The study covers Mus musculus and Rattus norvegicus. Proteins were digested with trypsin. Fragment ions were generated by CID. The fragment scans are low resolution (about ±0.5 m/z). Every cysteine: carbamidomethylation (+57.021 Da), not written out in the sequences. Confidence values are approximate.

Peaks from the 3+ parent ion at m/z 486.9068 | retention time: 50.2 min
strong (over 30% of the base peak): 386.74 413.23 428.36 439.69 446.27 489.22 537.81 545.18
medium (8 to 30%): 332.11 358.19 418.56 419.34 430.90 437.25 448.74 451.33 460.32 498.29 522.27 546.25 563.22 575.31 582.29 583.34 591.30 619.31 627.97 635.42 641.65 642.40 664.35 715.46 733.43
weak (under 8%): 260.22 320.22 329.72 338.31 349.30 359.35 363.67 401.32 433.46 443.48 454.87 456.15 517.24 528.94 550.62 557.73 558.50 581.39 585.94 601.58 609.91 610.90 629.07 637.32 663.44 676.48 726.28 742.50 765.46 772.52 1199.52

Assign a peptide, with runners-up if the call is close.
EGYNVYGTESVKI
Confidence: 99%

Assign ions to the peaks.
| m/z | ion |
|---|---|
| 260.22 | y2 |
| 329.72 | y6-H2O(2+) |
| 332.11 | b3-H2O |
| 358.19 | y7-H2O(2+) |
| 363.67 | b6(2+) |
| 428.36 | y4-H2O |
| 439.69 | y8-H2O(2+) |
| 446.27 | y4 |
| 448.74 | y8(2+) |
| 489.22 | y9-H2O(2+) |
| 498.29 | y9(2+) or b9-H2O(2+) |
| 545.18 | b5-H2O |
| 546.25 | b5-H2O+i |
| 550.62 | b10(2+) |
| 563.22 | b5 |
| 575.31 | y5 |
| 591.30 | b11-H2O(2+) |
| 627.97 | y11-H2O(2+) |
| 664.35 | b12(2+) |
| 676.48 | y6 |
| 726.28 | b6 |
| 733.43 | y7 |
| 1199.52 | b11 |

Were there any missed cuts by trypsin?
The sequence shows 1: after K12.

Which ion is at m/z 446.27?
That peak, m/z 446.27, is y4: the last 4 residues (SVKI), charge 1+.